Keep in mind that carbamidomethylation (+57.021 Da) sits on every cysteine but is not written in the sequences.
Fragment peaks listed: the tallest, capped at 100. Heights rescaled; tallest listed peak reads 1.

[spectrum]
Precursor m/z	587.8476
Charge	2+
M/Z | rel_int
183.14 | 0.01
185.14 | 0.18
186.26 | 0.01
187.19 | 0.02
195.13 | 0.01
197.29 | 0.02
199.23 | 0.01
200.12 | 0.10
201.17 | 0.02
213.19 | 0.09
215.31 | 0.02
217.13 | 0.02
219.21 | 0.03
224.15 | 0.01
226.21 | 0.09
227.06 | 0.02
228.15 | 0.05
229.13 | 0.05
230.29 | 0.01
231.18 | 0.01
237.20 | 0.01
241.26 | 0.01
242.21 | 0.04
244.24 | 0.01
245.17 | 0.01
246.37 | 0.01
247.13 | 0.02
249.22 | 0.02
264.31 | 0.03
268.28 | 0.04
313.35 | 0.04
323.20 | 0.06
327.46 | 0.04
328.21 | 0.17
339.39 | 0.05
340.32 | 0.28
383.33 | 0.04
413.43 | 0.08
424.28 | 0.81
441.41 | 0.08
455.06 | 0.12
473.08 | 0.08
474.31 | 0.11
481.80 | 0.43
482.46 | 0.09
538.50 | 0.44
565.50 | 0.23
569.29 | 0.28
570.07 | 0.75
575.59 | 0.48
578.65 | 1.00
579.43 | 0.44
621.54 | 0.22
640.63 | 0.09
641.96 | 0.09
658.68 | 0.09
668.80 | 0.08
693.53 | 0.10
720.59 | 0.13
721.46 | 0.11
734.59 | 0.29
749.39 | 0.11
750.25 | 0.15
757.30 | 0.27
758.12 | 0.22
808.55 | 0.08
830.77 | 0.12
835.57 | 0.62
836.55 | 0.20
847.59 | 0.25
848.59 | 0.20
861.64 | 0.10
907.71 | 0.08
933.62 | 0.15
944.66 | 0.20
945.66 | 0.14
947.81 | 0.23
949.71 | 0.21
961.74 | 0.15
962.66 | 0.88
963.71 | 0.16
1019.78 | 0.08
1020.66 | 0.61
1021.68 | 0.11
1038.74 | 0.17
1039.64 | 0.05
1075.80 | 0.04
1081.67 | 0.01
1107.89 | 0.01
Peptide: VIDLLR[Label:13C(6)15N(4)]DNAK[Label:13C(6)15N(2)]
P(correct): 0.99
Chemical formula: C38[13C]12H89N9[15N]6O16; Calculated monoisotopic mass: 1173.6836 Da; Protein match: Trigger factor (tig, A6QHK9); Residues: 416-425; Species: Staphylococcus aureus; Order taken from the database: none
Peak annotations:
mz,ion
226.21,y2
340.32,y3
621.54,y5
734.59,y6
847.59,y7
424.28,y7++
962.66,y8
481.80,y8++
1075.80,y9
538.50,y9++
213.19,b2
328.21,b3
441.41,b4
720.59,b6
835.57,b7
949.71,b8
1020.66,b9
323.20,y3-NH3
944.66,y8-H2O
413.43,a4
578.65,precursor-H2O++
836.55,b7 M+1
945.66,y8-H2O M+1
963.71,y8 M+1
1021.68,b9 M+1

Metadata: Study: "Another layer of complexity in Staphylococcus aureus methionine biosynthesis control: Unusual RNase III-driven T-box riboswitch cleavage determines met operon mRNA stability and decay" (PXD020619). Biological source: Staphylococcus aureus subsp. aureus str. Newman. Experimental condition: strain: Newman; material: cells; medium: chemically defined medium without methionine; treatment: methionine addition after methionine deprivation; dose: 10 mM methionine. Digestion enzyme: trypsin. Fragment m/z values are accurate only to about 0.5.